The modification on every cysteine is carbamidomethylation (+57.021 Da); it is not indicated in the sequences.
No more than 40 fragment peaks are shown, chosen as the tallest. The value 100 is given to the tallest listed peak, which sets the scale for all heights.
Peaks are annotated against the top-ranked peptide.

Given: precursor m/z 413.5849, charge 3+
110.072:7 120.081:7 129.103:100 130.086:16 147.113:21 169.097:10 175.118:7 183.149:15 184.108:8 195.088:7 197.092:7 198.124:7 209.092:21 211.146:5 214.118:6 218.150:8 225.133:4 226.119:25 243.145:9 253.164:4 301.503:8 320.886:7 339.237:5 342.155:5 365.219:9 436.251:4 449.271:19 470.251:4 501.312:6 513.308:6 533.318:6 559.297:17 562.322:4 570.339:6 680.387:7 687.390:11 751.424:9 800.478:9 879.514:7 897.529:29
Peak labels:
147.113: y_1
218.150: y_2
365.219: y_3
559.297: y_5
687.390: y_6
800.478: y_7
897.529: y_8
449.271: y_8(2+)
570.339: y_10(2+)
214.118: b_2
129.103: y_1-H2O
130.086: y_1-NH3
197.092: b_2-NH3
339.237: internal KPL
342.155: internal GHF
470.251: internal KGHF
533.318: internal PLKGH
680.387: internal PLKGHF
110.072: H immonium
120.081: F immonium
Possible identities:
#1 VNKPLKGHFAK | 0.99
Mods: none
Formula: C58H95N17O13
Calculated mass: 1237.7295 Da
Precursor mass error: +2.7 ppm
Intensity explained: 63%
Cleavages seen: 9 of 10
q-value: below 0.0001
Protein match: Large ribosomal subunit protein uL3 (rplC, A0ABY6IA71)
Taxon: Streptomyces peucetius
Measured neutral mass: 1237.733 Da

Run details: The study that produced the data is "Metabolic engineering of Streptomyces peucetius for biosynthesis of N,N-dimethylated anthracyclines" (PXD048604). Sample origin: Streptomyces peucetius subsp. caesius. The protein sample was treated with trypsin for digestion. Instrument used: Q Exactive HF. Fragmentation used: HCD.